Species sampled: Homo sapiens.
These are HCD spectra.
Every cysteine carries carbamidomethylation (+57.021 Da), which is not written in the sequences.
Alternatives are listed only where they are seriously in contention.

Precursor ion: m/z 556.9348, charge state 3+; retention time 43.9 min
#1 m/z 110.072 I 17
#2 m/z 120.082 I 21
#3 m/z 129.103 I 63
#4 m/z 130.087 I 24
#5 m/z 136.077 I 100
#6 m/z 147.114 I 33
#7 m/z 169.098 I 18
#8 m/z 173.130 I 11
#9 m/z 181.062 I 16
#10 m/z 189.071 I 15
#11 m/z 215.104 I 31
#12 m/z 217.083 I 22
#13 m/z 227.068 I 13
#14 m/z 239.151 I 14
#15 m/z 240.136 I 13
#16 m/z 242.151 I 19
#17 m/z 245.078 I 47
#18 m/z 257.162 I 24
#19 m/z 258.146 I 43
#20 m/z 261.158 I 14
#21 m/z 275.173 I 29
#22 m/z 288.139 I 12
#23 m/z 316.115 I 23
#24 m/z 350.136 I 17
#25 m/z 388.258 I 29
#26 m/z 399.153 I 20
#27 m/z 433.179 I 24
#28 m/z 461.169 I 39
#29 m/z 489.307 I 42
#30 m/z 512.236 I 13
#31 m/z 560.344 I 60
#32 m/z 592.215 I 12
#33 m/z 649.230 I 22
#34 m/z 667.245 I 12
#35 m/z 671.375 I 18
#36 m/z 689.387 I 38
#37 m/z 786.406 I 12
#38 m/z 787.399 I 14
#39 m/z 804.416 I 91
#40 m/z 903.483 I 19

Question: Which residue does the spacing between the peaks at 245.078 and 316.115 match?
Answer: Gap 71.037: alanine (A), residue mass 71.037.

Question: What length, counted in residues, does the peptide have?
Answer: 15 residues long.

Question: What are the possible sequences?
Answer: EDAYMGVVDEATLQK
ID confidence: secure

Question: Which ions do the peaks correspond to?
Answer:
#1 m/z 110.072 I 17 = ?
#2 m/z 120.082 I 21 = ?
#3 m/z 129.103 I 63 = y1-H2O
#4 m/z 130.087 I 24 = y1-NH3
#5 m/z 136.077 I 100 = imm(Y)
#6 m/z 147.114 I 33 = y1
#7 m/z 169.098 I 18 = ?
#8 m/z 173.130 I 11 = ?
#9 m/z 181.062 I 16 = ?
#10 m/z 189.071 I 15 = int. MG
#11 m/z 215.104 I 31 = int. VD
#12 m/z 217.083 I 22 = a2
#13 m/z 227.068 I 13 = b2-H2O
#14 m/z 239.151 I 14 = ?
#15 m/z 240.136 I 13 = ?
#16 m/z 242.151 I 19 = int. LQ
#17 m/z 245.078 I 47 = b2
#18 m/z 257.162 I 24 = y2-H2O
#19 m/z 258.146 I 43 = y2-NH3
#20 m/z 261.158 I 14 = ?
#21 m/z 275.173 I 29 = y2
#22 m/z 288.139 I 12 = int. MGV
#23 m/z 316.115 I 23 = b3
#24 m/z 350.136 I 17 = int. DAY
#25 m/z 388.258 I 29 = y3
#26 m/z 399.153 I 20 = ?
#27 m/z 433.179 I 24 = ?
#28 m/z 461.169 I 39 = b4-H2O
#29 m/z 489.307 I 42 = y4
#30 m/z 512.236 I 13 = ?
#31 m/z 560.344 I 60 = y5
#32 m/z 592.215 I 12 = b5-H2O
#33 m/z 649.230 I 22 = b6-H2O
#34 m/z 667.245 I 12 = b6
#35 m/z 671.375 I 18 = y6-H2O
#36 m/z 689.387 I 38 = y6
#37 m/z 786.406 I 12 = y7-H2O
#38 m/z 787.399 I 14 = ?
#39 m/z 804.416 I 91 = y7
#40 m/z 903.483 I 19 = y8